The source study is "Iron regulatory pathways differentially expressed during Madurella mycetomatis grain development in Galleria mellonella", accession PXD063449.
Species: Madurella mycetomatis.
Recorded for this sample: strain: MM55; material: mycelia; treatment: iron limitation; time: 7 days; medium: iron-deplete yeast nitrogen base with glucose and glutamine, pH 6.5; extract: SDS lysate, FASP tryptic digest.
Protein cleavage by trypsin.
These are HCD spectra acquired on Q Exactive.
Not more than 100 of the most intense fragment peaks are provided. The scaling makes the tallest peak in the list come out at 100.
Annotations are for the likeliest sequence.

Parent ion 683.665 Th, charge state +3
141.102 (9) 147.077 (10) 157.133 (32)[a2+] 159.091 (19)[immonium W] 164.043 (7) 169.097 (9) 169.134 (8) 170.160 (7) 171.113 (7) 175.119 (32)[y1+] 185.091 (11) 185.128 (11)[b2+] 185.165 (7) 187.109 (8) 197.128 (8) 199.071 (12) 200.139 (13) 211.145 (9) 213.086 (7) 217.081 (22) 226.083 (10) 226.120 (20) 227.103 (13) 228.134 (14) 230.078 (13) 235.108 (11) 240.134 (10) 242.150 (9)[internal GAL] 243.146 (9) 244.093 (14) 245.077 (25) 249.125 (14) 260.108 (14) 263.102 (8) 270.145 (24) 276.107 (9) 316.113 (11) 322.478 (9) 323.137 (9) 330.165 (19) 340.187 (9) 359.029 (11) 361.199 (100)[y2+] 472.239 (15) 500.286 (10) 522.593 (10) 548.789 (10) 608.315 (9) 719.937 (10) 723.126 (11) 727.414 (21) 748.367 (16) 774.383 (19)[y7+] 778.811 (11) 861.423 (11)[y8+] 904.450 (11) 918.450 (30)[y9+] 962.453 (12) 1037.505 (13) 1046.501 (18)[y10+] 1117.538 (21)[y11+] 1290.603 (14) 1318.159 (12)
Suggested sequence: ALNEFDNKAQGSGGALDWR 90%
Calculated mass: 2047.9712 Da | Matched intensity: 33% | Protein: Eukaryotic translation initiation factor 3 subunit D (MMYC01_209418, A0A175VVV0) | Position in protein: 431-449 | Observed mass: 2047.973 Da | Peptide ends: one end was not made by the enzyme